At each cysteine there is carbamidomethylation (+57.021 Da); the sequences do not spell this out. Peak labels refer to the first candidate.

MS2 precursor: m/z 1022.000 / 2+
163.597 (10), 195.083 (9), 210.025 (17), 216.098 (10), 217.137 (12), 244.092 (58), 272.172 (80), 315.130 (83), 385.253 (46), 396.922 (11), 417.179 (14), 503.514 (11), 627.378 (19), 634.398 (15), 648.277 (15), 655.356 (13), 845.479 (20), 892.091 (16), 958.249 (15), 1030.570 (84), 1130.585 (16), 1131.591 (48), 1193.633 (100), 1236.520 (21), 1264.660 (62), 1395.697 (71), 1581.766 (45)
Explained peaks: 272.172 (y2+); 385.253 (y3+); 627.378 (y5+); 845.479 (y7+); 1030.570 (y9+); 1193.633 (y10+); 1264.660 (y11+); 1395.697 (y12+); 1581.766 (y13+); 244.092 (b2+); 315.130 (b3+); 648.277 (b5+); 216.098 (a2+)
Sequences that fit: {"DQAFWMAYGQAFEIIPR": "probable, 90%"}
Modified residues: none; Theoretical neutral mass: 2041.9720 Da; Explained intensity: 75%; From protein: T-complex protein 1 subunit eta (cct-7, Q9TZS5); Location: 429-445

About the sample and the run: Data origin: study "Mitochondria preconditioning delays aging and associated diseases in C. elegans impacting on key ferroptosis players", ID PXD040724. Biological source: Caenorhabditis elegans. Sample conditions: material: whole worms; extract: tryptic digest of worm lysate. Digestion: trypsin. Acquired on Q Exactive.